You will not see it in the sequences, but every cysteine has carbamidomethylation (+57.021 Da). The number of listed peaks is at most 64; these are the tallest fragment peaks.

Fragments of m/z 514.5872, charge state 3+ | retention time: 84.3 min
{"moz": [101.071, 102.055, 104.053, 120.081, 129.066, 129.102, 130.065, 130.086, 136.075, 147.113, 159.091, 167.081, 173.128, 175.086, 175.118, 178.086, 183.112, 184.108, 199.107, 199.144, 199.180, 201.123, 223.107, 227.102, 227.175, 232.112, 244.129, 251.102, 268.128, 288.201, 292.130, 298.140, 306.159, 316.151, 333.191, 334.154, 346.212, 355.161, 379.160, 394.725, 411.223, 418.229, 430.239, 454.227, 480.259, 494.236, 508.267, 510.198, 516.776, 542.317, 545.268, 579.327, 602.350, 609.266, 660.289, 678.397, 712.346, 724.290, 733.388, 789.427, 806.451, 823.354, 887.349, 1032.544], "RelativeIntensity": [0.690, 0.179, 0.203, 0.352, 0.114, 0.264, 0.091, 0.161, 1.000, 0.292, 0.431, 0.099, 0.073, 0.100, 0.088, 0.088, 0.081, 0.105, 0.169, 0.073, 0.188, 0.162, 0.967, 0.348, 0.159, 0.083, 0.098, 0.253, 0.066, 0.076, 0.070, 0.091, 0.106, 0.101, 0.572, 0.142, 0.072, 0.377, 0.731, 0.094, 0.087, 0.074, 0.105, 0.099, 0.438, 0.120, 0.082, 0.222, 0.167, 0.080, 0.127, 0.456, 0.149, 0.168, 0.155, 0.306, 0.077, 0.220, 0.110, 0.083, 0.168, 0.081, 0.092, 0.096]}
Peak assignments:
- 136.075: immonium Y
- 223.107: a2
- 379.160: b3
- 101.071: immonium Q
- 333.191: y2
- 579.327: y4
- 480.259: y3
- 159.091: immonium W
- 355.161: internal PEQ
- 120.081: immonium F
- 227.102: internal PE
- 678.397: y5
- 147.113: y1
- 129.102: y1-H2O
- 251.102: b2
- 510.198: b4
- 104.053: immonium M
- 102.055: immonium E
- 199.107: internal PE-CO
- 806.451: y6
- 516.776: y8++
- 130.086: y1-NH3
- 334.154: internal FW
- 306.159: internal FW-CO
- 454.227: internal PEQV
- 1032.544: y8
- 789.427: y6-NH3
- 508.267: y8-NH3++
- 199.144: internal VV
- 346.212: internal VVF
- 292.130: internal YQ
Best candidate: SYQMPEQVVFWK
Reliability: 99%
PTMs: none
Mass error: +0.9 ppm
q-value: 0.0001
Protein: Clathrin heavy chain (AXG93_2402s1260, A0A176VTJ1)
Position in protein: 107-118
Another precursor seems to contribute: EKPEDLVMALAEAK [z=3] - y4 418.229, y6 602.350, b6 712.346, y7 733.388

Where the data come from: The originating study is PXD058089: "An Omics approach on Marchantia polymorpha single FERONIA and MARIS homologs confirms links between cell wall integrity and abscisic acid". The sample was taken from Marchantia polymorpha. Recorded for this sample: run type: fraction series; material: thallus with rhizoids; pooled conditions: Tak-1, Tak-2, Mpfer-1, Mpmri-1; extract: strong cation exchange fractionation; fraction: SCX fraction 7. Cleavage enzyme: trypsin. The instrument was Q Exactive Plus, and the fragmentation method was HCD.